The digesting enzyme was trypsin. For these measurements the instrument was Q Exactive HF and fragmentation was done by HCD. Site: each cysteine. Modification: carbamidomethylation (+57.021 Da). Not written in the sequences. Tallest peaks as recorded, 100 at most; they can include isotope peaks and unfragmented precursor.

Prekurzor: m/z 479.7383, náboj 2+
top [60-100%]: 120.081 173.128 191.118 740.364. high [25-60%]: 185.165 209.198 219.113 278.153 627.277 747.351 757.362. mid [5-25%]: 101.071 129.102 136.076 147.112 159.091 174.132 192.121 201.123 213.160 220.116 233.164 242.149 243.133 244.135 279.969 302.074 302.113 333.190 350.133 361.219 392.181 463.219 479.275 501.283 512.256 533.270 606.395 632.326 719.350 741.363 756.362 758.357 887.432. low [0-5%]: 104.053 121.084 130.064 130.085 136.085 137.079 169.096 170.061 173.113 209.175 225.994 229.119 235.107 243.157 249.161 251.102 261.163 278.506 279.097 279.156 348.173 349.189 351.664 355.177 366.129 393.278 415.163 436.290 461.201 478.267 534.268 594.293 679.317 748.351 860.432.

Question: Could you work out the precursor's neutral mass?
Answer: (m/z − 1.00728) × 2 = 957.462 Da.

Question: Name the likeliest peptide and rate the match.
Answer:
- AFLDYAMK (99%)

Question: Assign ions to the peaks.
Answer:
104.053	immonium M
120.081	immonium F
121.084	immonium F isotope
129.102	y1-H2O
130.085	y1-NH3
136.076	immonium Y
137.079	immonium Y isotope
147.112	y1
191.118	a2
192.121	a2 isotope
201.123	internal LD-CO
219.113	b2
220.116	b2 isotope
229.119	internal LD
235.107	internal YA
251.102	internal DY-CO
278.153	y2
279.097	internal DY
279.156	y2 isotope
349.189	y3
350.133	internal DYA
392.181	internal LDY
463.219	internal LDYA
512.256	y4
627.277	y5
740.364	y6
741.363	y6 isotope
887.432	y7
Probable second peptide in the scan: VIDMPAWK (2+, m/z 480.25): b2 213.160, y2 333.190, y4 501.283, y5 632.326, y6 747.351, y7 860.432